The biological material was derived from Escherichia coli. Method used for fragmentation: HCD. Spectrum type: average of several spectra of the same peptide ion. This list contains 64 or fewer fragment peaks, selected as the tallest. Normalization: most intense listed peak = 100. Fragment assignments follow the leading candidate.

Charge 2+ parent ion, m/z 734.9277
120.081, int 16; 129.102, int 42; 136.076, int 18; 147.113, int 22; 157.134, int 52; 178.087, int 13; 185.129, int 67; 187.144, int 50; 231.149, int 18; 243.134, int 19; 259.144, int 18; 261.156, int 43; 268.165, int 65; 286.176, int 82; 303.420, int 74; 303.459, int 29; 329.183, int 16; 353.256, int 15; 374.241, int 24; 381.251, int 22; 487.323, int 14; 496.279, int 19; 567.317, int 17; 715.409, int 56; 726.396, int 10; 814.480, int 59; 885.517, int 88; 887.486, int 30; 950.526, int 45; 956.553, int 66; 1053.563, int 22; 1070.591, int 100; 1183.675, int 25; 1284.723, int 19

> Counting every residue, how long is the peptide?
Length: 14 residues.

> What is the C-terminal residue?
It is lysine (K).

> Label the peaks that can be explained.
147.113 y1 +K
261.156 y2 +N
374.241 y3 +L
487.323 y4 +L
715.409 y6 +NN
814.480 y7 +V
885.517 y8 +A
956.553 y9 +A
1070.591 y10 +N
1183.675 y11 +L
1284.723 y12 +T
185.129 b2 +AL
286.176 b3 +T
129.102 y1-H2O
1053.563 y10-NH3
268.165 b3-H2O
381.251 b4-H2O
496.279 b5-NH3
567.317 b6-NH3
157.134 a2
329.183 internal TLN

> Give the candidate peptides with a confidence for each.
ALTLNAAVNNLLNK
Confidence: 99%

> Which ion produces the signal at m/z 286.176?
For m/z 286.176, the assignment is b3: the first 3 residues (ALT), charge 1+.

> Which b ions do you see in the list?
b2 and b3.

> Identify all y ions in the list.
y1, y2, y3, y4, y6, y7, y8, y9, y10, y11 and y12.

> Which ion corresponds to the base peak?
m/z 1070.591 is identified as y10, representing the last 10 residues (NAAVNNLLNK), charge 1+.